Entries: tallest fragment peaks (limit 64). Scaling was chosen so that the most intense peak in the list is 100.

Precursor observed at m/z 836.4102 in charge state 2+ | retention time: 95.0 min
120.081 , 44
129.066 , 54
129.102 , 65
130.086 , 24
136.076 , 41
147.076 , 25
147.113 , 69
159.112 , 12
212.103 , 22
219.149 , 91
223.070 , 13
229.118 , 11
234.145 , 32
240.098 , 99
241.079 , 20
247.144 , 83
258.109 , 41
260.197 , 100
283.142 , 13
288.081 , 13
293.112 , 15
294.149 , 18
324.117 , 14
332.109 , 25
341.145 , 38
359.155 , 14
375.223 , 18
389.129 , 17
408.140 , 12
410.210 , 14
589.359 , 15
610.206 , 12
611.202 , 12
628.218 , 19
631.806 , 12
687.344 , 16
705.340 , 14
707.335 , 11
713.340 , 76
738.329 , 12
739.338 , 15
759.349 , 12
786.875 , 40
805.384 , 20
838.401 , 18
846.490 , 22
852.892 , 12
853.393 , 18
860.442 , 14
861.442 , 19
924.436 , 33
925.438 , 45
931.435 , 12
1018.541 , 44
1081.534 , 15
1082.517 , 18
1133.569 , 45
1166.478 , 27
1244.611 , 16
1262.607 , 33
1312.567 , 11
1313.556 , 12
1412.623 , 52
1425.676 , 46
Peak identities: 147.113 [y1 +K], 260.197 [y2 +L], 375.223 [y3 +D], 589.359 [y5 +TL], 846.490 [y7 +KE], 1018.541 [y9 +GD], 1133.569 [y10 +D], 1262.607 [y11 +E], 631.806 [y11^2+], 1425.676 [y12 +Y], 713.340 [y12^2+], 786.875 [y13^2+ +F], 247.144 [b2 +VF], 410.210 [b3 +Y], 1412.623 [b12], 129.102 [y1-18], 130.086 [y1-17], 1244.611 [y11-18], 219.149 [a2], 229.118 [int LD], 288.081 [int DGD], 293.112 [int YE], 408.140 [int YED], 120.081 [Imm-F], 136.076 [Imm-Y]
Peptide matches:
1) VFYEDGDKETLDLK (high, 99%)
Elemental formula: C75H114N16O27
Monoisotopic mass: 1670.8039 Da
Mass error: +1.1 ppm
Matched intensity: 54%

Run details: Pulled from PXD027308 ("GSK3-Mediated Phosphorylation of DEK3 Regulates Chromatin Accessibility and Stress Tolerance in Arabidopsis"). Source species: Arabidopsis thaliana. Sample details: material: seedling nuclei; time: 10 days old; genotype: DEK3 T313A-GFP (phospho-null); treatment: GFP immunoprecipitation; extract: anti-GFP pull-down of cross-linked nuclear extract. The proteins were cleaved with trypsin. Instrument and fragmentation method: Q Exactive, HCD.